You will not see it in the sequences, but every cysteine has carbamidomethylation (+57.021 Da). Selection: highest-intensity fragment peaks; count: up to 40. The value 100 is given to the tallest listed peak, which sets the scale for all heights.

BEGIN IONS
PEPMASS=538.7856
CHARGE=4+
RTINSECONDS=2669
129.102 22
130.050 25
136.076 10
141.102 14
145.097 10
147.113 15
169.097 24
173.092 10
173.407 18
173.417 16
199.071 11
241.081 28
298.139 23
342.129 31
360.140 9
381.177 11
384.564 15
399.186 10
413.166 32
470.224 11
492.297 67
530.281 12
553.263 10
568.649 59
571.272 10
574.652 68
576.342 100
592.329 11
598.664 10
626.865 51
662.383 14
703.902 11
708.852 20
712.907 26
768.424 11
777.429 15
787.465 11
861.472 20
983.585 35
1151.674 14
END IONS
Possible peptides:
- (+42.01)-SETAPAETATPAPVEKSPAKK [99%]
Theoretical neutral mass: 2151.1059 Da | Share of listed intensity explained: 80% | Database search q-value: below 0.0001 | Protein: Histone H1.5 (H1-5, P16401) | Species: Homo sapiens | Observed mass: 2151.113 Da | Residues whose order the peaks leave open: E2-T3, P5-A6, P11-A12, P13-V14, E15-K20
Fragment assignments: 147.113: y1 | 787.465: y7 | 983.585: y9 | 492.297: y9++ | 1151.674: y11 | 576.342: y11++ | 384.564: y11+++ | 626.865: y12++ | 662.383: y13++ | 712.907: y14++ | 777.429: y15++ | 861.472: y17++ | 574.652: y17+++ | 130.050: b1 | 360.140: b3 | 129.102: y1-H2O | 703.902: y14-H2O++ | 768.424: y15-H2O++ | 241.081: b2-H2O | 342.129: b3-H2O | 413.166: b4-H2O | 141.102: int. AP-CO | 145.097: int. TA-CO | 169.097: int. AP | 173.092: int. TA | 298.139: int. PAE | 399.186: int. ETAP | 470.224: int. PAETA | 571.272: int. PAETAT

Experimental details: Sampled organism(s): Homo sapiens. Cleaved with trypsin. Instrument: Orbitrap Fusion, HCD.